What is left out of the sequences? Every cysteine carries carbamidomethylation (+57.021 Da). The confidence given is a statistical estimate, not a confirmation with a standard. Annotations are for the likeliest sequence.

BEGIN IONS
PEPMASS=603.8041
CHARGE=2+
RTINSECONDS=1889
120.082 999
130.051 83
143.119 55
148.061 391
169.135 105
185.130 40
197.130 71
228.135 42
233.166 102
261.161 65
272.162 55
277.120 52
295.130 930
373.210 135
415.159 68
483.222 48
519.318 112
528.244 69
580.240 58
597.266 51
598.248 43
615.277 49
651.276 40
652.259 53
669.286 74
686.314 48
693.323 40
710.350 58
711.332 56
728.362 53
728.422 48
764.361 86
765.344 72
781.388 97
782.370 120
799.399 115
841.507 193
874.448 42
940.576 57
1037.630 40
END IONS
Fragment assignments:
148.06 → y1 +E
295.13 → y2 +F
228.14 → b2 +LN
528.24 → b5 +DNA
615.28 → b6 +S
728.36 → b7 +L
799.40 → b8 +A
130.05 → y1-H2O
277.12 → y2-H2O
597.27 → b6-H2O
598.25 → b6-NH3
710.35 → b7-H2O
711.33 → b7-NH3
781.39 → b8-H2O
782.37 → b8-NH3
185.13 → internal LA
233.17 → internal IF-CO
261.16 → internal IF
272.16 → internal ASL
415.16 → internal NDNA
120.08 → imm F
Candidates, best first:
1) LNDNASLAIFE: 99%
Modifications: none; Formula: C53H83N13O19; Cleavages seen: 7 of 10; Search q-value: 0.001; Protein: 50S ribosomal protein L17 (rplQ, Q1Q167); Location: 155-165; Taxon: Kuenenia stuttgartiensis; Peptide ends: one end was not made by the enzyme

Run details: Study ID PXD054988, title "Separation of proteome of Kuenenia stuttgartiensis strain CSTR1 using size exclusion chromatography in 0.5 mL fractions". The sample was prepared from Candidatus Kuenenia stuttgartensis. French press lysis, SEC (Superdex 200, 100 mM ammonium bicarbonate), GAPDH internal standard, DTT/IAA, trypsin digestion, C18 desalting, nano-LC-MS/MS on Orbitrap Fusion, 60 min gradient. Recorded for this sample: run type: fraction series; strain: CSTR1; material: cell extract; extract: size exclusion fraction F3 (0.5 mL); fraction: F3. The protease here was trypsin. Fragmentation was carried out by HCD, with Orbitrap Fusion as the instrument.